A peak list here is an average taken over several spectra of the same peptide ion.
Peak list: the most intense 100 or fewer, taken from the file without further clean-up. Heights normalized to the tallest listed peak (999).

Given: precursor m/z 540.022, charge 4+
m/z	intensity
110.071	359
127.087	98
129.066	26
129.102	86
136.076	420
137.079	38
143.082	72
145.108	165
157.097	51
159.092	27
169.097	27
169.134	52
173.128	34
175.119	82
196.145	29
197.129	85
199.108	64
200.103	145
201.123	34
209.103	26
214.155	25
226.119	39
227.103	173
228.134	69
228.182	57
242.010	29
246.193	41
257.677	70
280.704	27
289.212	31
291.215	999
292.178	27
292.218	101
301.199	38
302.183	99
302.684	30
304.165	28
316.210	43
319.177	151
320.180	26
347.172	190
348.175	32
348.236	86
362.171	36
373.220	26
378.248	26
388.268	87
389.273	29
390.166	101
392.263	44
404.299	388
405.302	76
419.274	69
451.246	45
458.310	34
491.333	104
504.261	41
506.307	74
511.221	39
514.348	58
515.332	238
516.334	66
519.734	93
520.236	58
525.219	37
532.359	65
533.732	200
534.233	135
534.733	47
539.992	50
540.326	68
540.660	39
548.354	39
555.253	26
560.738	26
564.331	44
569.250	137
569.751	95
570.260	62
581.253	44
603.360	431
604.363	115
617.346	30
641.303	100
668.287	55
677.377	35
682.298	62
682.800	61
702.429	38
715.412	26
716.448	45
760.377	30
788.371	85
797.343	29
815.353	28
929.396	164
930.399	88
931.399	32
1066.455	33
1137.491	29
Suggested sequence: (+144.10)-FC(+57.02)ESFNHAPEYVQIK(+144.10)
Estimated probability: 99%
Runners-up: n/a
Calculated monoisotopic mass: 2156.0604 Da
Share of listed intensity explained: 56%
Protein match: Proline--tRNA ligase (proRS, Q8I5R7)
Residues: 163-177
Organism: Plasmodium falciparum
Order not shown by the fragments: C2-E3, P9-E10, Y11-V12
Fragment assignments:
291.215  y1
404.299  y2
532.359  y3
292.178  b1
581.253  b3
668.287  b4
815.353  b5
929.396  b6
1066.455  b7
533.732  b7²⁺
1137.491  b8
569.250  b8²⁺
682.298  b10²⁺
514.348  y3-H2O
515.332  y3-NH3
797.343  b5-H2O
525.219  b7-NH3²⁺
560.738  b8-NH3²⁺
169.097  internal-AP
199.108  internal-PE-CO
209.103  internal-HA
227.103  internal-PE
228.134  internal-VQ
390.166  internal-PEY
520.236  internal-EYVQ
110.071  immonium H
136.076  immonium Y
145.108  tag ion
137.079  immonium Y M+1
292.218  y1 M+1
405.302  y2 M+1
516.334  y3-NH3 M+1
534.233  b7²⁺ M+1
534.733  b7²⁺ M+2
569.751  b8²⁺ M+1
570.260  b8²⁺ M+2
682.800  b10²⁺ M+1
930.399  b6 M+1
931.399  b6 M+2

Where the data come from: Organism(s): Plasmodium falciparum. Fragmented by HCD.